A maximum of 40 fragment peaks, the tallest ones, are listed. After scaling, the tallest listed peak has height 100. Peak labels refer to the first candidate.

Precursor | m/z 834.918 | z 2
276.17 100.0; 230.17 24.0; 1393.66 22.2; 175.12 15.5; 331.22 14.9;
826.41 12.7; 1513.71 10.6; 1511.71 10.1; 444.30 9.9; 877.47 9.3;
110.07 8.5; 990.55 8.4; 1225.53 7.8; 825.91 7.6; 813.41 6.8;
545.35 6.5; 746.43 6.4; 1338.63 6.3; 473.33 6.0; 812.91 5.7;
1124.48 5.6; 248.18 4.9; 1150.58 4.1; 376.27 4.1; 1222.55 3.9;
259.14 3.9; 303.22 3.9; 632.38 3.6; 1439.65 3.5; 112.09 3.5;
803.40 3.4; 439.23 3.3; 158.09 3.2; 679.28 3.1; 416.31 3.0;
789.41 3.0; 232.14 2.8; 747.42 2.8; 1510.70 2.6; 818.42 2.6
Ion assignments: imm. R-NH3 112.09 | y1-NH3+ 158.09 | y1+ 175.12 | whole tag 230.17 | y2-NH3+ 259.14 | y2+ 276.17 | a1+ 303.22 | b1+ 331.22 | a2+ 416.31 | b2+ 444.30 | b3+ 545.35 | b4+ 632.38 | y6+ 679.28 | b5+ 746.43 | precursor-H2O++ 825.91 | precursor-NH3++ 826.41 | b6+ 877.47 | b7+ 990.55 | y10+ 1124.48 | b8+ 1150.58 | y11+ 1225.53 | y12+ 1338.63 | b11+ 1393.66
Proposed sequence: [TMT6plex]-TITSNMLC[Carbamidomethyl]AGDTR
Confidence in the match: high
PTMs: a TMT 6/10/11-plex tag on the N-terminus and carbamidomethylation on C8
Molecular formula: C64[13C]4H118N19[15N]O24S2
Theoretical neutral mass: 1667.8174 Da
Intensity explained: 77%
Cleavages seen: 10 of 12
Protein match: Tissue-type plasminogen activator (Plat, P19637)
Organism: Rattus norvegicus
Order not shown by the fragments: A9-D11

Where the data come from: The sample originates from Rattus norvegicus. Recorded for this sample: material: adenohypophysis; multiplexed conditions: negative control and GnRH (gonadorelin) treated. Digestion of the proteins employed trypsin. Fragmentation was carried out by HCD, with Q Exactive HF as the instrument.